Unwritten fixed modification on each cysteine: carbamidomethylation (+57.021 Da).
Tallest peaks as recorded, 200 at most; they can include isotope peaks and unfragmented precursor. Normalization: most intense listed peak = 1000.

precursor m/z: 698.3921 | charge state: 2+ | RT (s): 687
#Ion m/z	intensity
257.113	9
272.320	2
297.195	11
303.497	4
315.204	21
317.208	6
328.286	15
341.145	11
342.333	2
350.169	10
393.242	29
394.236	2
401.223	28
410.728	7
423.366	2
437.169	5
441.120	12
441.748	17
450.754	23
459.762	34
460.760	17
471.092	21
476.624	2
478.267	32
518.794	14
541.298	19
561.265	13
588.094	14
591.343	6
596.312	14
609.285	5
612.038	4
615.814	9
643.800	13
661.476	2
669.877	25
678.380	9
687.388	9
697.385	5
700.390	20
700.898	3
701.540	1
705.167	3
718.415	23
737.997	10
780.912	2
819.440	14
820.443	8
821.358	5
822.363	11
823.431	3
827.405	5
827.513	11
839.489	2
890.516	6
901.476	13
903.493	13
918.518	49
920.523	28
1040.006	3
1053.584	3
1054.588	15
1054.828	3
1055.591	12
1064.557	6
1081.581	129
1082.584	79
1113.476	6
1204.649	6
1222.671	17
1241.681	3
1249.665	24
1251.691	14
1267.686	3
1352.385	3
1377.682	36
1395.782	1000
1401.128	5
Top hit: RVHPQ[Deamidated]VTVYPAK
Match confidence: moderate
Observed mass: 1394.770 Da
Annotated peaks:
315.20: y3 +PAK
478.27: y4 +Y
678.38: y6 +TV
393.24: b3 +RVH
819.44: b7
918.52: b8 +V
459.76: b8++
1081.58: b9 +Y
541.30: b9++
1249.67: b11 +PA
297.20: y3-H2O
700.39: b6-H2O
401.22: b7-H2O++
450.75: b8-H2O++
1064.56: b9-NH3
1053.58: a9
1395.78: p
820.44: b7 M+1
1082.58: b9 M+1

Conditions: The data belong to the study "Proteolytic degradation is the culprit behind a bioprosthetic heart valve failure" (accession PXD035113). Organism(s): Homo sapiens. The digesting enzyme was trypsin. Analysis was carried out on maXis.